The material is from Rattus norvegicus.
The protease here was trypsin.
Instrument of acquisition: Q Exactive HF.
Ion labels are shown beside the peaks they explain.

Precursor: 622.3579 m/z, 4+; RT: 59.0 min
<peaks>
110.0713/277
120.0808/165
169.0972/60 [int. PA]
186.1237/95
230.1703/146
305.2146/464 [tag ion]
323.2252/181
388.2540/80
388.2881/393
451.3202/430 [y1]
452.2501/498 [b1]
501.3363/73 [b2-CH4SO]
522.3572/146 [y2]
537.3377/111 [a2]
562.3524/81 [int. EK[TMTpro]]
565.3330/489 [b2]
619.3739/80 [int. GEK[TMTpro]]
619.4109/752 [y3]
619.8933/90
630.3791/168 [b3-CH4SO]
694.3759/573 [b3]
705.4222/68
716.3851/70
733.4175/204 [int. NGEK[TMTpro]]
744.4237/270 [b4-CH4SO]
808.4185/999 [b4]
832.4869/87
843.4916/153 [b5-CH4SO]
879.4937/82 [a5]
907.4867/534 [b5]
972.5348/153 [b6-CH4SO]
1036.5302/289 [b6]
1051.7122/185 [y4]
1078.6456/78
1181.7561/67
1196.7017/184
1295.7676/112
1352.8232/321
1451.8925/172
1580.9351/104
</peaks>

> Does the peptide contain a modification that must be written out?
Yes, modified as follows: a TMTpro tag on the N-terminus, oxidation on M1, a TMTpro tag on K11 and a TMTpro tag on K14.

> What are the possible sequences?
[TMTpro]-M[Oxidation]LENVEVNGEK[TMTpro]PAK[TMTpro]
How sure: confident, 99%
Runners-up: none found